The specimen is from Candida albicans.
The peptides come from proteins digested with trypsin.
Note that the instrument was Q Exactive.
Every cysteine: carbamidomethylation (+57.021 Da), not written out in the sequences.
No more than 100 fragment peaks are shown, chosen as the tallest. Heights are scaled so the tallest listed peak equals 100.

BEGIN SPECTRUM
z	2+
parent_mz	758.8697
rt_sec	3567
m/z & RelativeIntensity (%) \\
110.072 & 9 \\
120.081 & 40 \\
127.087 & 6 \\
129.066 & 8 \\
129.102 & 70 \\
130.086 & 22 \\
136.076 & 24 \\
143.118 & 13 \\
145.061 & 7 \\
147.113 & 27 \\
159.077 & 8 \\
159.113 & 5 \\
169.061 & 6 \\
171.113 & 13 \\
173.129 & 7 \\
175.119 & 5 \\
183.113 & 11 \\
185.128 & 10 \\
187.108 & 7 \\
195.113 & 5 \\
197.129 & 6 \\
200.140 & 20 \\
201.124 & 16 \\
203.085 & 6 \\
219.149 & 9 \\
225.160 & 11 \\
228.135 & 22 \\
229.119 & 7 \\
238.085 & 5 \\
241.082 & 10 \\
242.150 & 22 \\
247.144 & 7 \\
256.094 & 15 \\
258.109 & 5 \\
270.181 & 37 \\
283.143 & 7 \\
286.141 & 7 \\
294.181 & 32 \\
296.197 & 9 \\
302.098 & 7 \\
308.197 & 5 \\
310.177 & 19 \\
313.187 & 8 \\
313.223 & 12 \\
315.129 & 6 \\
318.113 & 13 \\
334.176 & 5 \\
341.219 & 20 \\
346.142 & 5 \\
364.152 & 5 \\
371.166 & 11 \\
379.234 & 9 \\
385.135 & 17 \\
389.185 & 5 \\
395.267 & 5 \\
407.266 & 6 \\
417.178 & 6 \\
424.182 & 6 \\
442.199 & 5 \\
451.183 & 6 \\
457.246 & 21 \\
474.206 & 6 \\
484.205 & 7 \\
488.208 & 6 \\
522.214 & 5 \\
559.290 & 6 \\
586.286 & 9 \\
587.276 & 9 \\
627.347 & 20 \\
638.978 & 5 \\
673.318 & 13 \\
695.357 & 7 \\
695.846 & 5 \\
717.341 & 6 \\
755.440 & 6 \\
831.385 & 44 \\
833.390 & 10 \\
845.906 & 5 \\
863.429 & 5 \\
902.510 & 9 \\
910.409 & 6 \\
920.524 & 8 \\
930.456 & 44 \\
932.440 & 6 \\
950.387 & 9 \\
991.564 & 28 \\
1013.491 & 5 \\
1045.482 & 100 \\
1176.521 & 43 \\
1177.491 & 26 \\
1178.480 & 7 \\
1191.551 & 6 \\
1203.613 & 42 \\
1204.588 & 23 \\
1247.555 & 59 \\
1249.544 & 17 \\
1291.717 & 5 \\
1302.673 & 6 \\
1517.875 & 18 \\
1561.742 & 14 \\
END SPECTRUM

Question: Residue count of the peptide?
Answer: Length: 14 residues.

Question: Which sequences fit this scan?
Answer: VGIAMDVASSEFYK
Confidence in the match: 0.99
Runners-up: -

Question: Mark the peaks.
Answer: imm(F) (120.081), a2 (129.102), y1-NH3 (130.086), imm(Y) (136.076), int GI-CO (143.118), y1 (147.113), int AS (159.077), int GI (171.113), int IA (185.128), int AM (203.085), int GIA (242.150), b3 (270.181), int DVA (286.141), y2 (310.177), a4 (313.223), int AMD (318.113), b4 (341.219), int MDV (346.142), int SEF (364.152), int AMDV (417.178), int SSEF (451.183), y3 (457.246), a6 (559.290), y4 (586.286), b6 (587.276), y5 (673.318), y7 (831.385), y8 (930.456), y9 (1045.482), y10 (1176.521), y11 (1247.555)